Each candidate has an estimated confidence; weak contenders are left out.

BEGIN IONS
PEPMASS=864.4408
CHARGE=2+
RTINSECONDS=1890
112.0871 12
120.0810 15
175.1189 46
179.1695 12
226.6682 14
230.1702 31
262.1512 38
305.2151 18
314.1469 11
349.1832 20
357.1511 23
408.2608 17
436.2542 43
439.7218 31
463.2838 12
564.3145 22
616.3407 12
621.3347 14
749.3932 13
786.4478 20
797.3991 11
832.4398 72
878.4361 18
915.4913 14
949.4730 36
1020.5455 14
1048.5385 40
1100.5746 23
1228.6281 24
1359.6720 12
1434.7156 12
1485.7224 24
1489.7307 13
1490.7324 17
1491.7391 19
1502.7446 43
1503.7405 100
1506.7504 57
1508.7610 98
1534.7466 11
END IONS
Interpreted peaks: 175.1189 y1, 262.1512 y2, 349.1832 y3, 436.2542 b1, 564.3145 b2, 621.3347 b3, 749.3932 b4, 878.4361 b5, 949.4730 b6, 1048.5385 b7, 616.3407 y6-CH4SO, 786.4478 y8-CH4SO, 832.4398 y8-H2O, 915.4913 y9-CH4SO, 1100.5746 y11-CH4SO, 1228.6281 y12-CH4SO, 408.2608 a1, 1020.5455 a7, 314.1469 internal-QGQ, 112.0871 immonium R-NH3, 305.2151 intact tag
Rank 1: (tmtpro)-MQGQEAVLAM(ox)SSR
Assignment confidence: firm, 99%
Mods: a TMTpro tag on the N-terminus and oxidation on M10 | Molecular formula: C64[13C]7H123N19[15N]2O24S2 | Theoretical neutral mass: 1726.8667 Da | Precursor mass error: +0.2 ppm | Protein match: Splicing factor 3B subunit 3 (SF3B3, Q15393) | Location: 706-718 | Protein's organism: Homo sapiens | Neutral mass: 1726.867 Da

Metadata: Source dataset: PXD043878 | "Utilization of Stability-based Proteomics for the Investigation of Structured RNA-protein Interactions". The sample was prepared from Homo sapiens. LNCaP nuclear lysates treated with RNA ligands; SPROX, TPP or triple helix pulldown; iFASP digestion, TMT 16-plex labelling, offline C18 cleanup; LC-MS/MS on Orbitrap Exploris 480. Digestion protease: trypsin. How were the spectra acquired? On Orbitrap Exploris 480, using HCD.